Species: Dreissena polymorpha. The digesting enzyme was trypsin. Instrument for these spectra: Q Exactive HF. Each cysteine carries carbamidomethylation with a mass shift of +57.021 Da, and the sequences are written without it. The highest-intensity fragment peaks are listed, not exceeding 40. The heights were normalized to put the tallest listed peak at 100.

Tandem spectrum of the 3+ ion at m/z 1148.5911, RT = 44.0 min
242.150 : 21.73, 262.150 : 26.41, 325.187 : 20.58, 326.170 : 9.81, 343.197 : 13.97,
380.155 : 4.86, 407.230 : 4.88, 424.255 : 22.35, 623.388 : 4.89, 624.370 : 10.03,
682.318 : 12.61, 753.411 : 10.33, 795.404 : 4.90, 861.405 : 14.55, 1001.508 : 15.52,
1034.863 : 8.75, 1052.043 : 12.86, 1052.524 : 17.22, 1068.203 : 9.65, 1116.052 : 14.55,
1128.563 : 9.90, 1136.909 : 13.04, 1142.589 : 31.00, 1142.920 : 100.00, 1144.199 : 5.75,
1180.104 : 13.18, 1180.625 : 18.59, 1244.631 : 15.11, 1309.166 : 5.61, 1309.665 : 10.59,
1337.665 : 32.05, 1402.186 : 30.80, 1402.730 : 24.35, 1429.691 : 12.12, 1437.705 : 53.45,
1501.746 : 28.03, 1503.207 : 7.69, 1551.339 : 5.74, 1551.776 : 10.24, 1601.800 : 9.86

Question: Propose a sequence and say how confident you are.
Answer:
- QLTVKAEGEEKQTNQAVLISMQRPGSQTESR [confident, 99%]

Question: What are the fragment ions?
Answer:
242.150 → b_2
262.150 → y_2
325.187 → b_3-H2O
326.170 → b_3-NH3
343.197 → b_3
424.255 → b_4-H2O
623.388 → b_6-H2O
624.370 → b_6-NH3
682.318 → y_12++
753.411 → b_7-NH3
795.404 → y_14++
861.405 → y_8
1001.508 → y_18++
1052.043 → y_19++
1068.203 → y_29+++
1116.052 → y_20++
1142.589 → prec-H2O+++
1142.920 → prec-NH3+++
1180.104 → y_21++
1244.631 → y_22++
1309.166 → y_23++
1309.665 → y_23++ iso1
1337.665 → y_24++
1402.186 → y_25++
1437.705 → y_26++
1501.746 → y_27++
1601.800 → y_29++